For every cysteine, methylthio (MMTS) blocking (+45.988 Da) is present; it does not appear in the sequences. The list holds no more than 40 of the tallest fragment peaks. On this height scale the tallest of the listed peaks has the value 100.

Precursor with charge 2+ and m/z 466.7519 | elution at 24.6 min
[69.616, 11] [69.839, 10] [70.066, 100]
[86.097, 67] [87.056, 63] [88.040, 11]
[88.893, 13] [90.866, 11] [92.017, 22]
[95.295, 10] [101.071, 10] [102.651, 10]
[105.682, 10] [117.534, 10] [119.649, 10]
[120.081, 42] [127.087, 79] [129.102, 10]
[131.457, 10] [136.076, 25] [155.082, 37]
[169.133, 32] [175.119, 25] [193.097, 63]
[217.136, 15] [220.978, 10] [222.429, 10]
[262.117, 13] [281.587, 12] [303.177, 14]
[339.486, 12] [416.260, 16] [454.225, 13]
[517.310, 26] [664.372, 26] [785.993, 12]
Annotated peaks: 175.119 (y1); 303.177 (y2); 416.260 (y3); 517.310 (y4); 664.372 (y5); 155.082 (b2); 127.087 (a2); 262.117 (int. NF); 70.066 (immonium P); 86.097 (immonium L/I); 87.056 (immonium N); 101.071 (immonium Q); 120.081 (immonium F)
Interpretation: GPNFTIQR, probability 0.99
Molecular formula: C41H65N13O12
Theoretical neutral mass: 931.4876 Da
Precursor error: +1.8 ppm
Bonds covered: 6 of 7
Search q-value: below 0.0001
Measured neutral mass: 931.489 Da

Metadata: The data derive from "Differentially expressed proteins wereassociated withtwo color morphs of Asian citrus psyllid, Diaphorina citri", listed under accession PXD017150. Species: Diaphorina citri. Whole psyllids cryoground, TCA/acetone precipitation, urea/TEAB resuspension, DTT reduction, MMTS alkylation, trypsin digestion, MCX SPE cleanup; LC-MS/MS on a Q Exactive. Proteins were proteolysed with trypsin. What were the spectra measured on? Q Exactive.